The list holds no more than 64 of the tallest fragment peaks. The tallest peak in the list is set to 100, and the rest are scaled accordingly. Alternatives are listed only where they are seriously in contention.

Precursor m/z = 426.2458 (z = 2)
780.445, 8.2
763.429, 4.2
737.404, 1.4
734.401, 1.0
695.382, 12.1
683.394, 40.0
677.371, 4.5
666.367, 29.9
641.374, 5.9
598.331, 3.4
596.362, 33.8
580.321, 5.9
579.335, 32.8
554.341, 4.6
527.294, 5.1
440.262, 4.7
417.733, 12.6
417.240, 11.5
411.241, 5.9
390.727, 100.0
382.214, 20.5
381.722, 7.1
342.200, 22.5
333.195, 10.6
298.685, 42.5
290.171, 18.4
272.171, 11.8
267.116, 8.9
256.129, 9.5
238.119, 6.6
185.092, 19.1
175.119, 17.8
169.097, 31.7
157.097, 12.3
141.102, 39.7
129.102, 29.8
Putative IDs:
  KGEKHPR (55%)
  PASAPPRR (5%)
  something else (40%)
More than one sequence is compatible with the scan.
Precursor neutral mass: 850.477 Da
Marked peaks, taking the likeliest candidate: {"y1": 175.119, "y2": 272.171, "y5": 666.367, "b5": 580.321, "b6": 677.371, "b2-NH3": 169.097, "parent-H2O++": 417.240, "parent-NH3++": 417.733}

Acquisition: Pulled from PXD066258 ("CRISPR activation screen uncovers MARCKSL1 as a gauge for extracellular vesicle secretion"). The sample comes from Homo sapiens. The study asks how cells balance plasma membrane budding and late endosome fusion in extracellular vesicle release, following up a CRISPRa screen that identified MARCKSL1 as a regulator of CD63 surface display. These runs are gel bands from TurboID proximity biotinylation pull-downs used to find MARCKSL1 interaction partners in human cells. TurboID streptavidin pull-down gel bands; reduction, alkylation, in-gel trypsin digestion. Digestion of the proteins employed trypsin. MS/MS fragmentation: HCD.